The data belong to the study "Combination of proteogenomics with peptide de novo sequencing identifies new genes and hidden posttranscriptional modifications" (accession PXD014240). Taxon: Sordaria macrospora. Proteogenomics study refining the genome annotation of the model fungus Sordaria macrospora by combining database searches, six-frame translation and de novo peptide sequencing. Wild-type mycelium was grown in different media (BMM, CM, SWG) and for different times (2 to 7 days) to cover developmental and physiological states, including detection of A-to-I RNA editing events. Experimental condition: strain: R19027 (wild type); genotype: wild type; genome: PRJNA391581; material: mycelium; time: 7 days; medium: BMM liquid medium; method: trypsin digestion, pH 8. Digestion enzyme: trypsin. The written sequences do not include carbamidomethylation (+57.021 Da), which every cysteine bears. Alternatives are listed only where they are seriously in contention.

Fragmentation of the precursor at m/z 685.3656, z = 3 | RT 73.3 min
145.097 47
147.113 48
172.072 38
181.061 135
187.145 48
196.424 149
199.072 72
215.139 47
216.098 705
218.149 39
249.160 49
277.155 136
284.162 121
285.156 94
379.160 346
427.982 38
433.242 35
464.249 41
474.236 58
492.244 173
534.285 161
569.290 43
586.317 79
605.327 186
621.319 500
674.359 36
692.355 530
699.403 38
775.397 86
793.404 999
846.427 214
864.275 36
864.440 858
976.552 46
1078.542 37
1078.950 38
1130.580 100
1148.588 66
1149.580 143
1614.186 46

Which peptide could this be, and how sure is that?
1. SQYLLSTLGNLATASTNTAK (secure, 99%)

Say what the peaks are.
[(147.11, "y1"), (218.15, "y2"), (433.24, "y4"), (534.29, "y5"), (621.32, "y6"), (864.44, "y9"), (1148.59, "y12"), (216.10, "b2"), (379.16, "b3"), (492.24, "b4"), (605.33, "b5"), (692.36, "b6"), (793.40, "b7"), (846.43, "y9-H2O"), (1130.58, "y12-H2O"), (199.07, "b2-NH3"), (474.24, "b4-H2O"), (775.40, "b7-H2O"), (464.25, "a4"), (172.07, "GN internal"), (187.15, "TL-CO internal"), (215.14, "TL internal"), (249.16, "YL-CO internal"), (277.16, "YL internal"), (285.16, "LGN internal")]